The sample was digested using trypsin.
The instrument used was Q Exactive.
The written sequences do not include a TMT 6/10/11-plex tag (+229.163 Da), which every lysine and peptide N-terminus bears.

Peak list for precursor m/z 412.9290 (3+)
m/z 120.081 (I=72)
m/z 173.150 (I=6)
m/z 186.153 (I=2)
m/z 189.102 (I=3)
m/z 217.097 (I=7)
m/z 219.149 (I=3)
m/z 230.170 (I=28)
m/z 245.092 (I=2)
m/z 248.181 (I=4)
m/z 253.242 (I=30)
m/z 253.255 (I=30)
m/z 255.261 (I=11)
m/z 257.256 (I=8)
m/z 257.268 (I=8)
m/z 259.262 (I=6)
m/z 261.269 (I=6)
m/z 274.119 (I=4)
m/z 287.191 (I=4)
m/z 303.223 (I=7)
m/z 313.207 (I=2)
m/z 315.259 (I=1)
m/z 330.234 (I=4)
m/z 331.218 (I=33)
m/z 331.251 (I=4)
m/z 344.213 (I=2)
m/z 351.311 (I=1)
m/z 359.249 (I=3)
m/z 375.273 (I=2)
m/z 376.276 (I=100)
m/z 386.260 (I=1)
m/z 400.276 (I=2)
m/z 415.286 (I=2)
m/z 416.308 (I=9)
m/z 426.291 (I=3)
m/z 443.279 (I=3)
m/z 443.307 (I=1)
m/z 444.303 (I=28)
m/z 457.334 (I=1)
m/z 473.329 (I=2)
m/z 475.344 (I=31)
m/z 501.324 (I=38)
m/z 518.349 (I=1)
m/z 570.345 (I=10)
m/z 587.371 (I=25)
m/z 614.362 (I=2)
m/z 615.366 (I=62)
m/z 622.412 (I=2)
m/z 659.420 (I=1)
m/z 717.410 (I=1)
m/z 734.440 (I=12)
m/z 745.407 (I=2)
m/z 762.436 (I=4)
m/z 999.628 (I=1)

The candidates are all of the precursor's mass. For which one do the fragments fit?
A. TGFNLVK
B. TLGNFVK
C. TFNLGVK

B, sequence TLGNFVK. Matched b and y ion counts: 4 for A, 8 for B and 4 for C.

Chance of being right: 0.99
Fragment annotation:
- F immonium, 120.081
- whole tag, 230.170
- a1, 303.223
- b1, 331.218
- y1-NH3, 359.249
- y1, 376.276
- a2, 416.308
- b2-H2O, 426.291
- b2, 444.303
- y2-H2O, 457.334
- a3, 473.329
- y2, 475.344
- b3, 501.324
- a4, 587.371
- b4, 615.366
- y3, 622.412
- a5, 734.440
- b5-NH3, 745.407
- b5, 762.436